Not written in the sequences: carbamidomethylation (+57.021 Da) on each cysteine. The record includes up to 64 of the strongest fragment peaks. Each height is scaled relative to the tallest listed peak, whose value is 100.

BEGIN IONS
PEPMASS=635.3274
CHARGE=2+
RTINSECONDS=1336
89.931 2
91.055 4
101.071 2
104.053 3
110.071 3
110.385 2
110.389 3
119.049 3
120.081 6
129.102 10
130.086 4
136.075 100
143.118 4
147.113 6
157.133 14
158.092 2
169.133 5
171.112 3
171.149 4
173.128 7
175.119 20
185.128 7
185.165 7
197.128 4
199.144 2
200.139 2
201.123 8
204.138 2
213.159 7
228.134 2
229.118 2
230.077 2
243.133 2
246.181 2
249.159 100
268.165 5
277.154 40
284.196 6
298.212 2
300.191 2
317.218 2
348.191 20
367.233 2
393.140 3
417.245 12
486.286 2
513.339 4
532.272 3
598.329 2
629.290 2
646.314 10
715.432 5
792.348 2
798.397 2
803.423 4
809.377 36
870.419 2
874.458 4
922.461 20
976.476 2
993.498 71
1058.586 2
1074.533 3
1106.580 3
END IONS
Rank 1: YIAIYNDLER
Est. probability: 99%
Runners-up: nothing close
Molecular formula: C58H88N14O18
Theoretical neutral mass: 1268.6401 Da
Matched intensity: 77%
Backbone bonds with an ion: 8 of 9
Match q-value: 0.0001
Protein: MotA/TolQ/ExbB proton channel domain-containing protein (Cthe_0320, A3DC79)
Position in protein: 40-49
Protein's organism: Acetivibrio thermocellus
Precursor neutral mass: 1268.640 Da
Stretches of unproven order: L8-E9
Fragment ions:
y1	175.12
y3	417.25
y4	532.27
y5	646.31
y6	809.38
y7	922.46
y8	993.50
y9	1106.58
b2	277.15
b3	348.19
y1-NH3	158.09
y5-NH3	629.29
y6-NH3	792.35
y8-NH3	976.48
a2	249.16
int(IA-CO)	157.13
int(IA)	185.13
int(DL-CO)	201.12
int(DL)	229.12
int(ND)	230.08
int(LE)	243.13
int(IAI)	298.21
int(YND)	393.14
immonium Y	136.08

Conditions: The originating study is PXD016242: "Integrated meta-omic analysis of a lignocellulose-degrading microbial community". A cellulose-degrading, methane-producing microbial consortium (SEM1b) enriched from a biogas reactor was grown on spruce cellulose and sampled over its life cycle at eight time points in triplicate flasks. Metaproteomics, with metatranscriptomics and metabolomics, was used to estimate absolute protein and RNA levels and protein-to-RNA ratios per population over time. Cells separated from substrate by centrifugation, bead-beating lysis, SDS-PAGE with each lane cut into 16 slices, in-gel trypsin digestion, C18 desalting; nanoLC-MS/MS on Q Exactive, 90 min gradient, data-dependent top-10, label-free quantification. The sample: organism: SEM1b microbial consortium (Ruminiclostridium thermocellum, Coprothermobacter proteolyticus, Methanothermobacter thermautotrophicus and others); material: cells from culture; medium: spruce cellulose medium; time: 18 h. Protease used: trypsin. The measurements used Q Exactive as the mass spectrometer and HCD for fragmentation.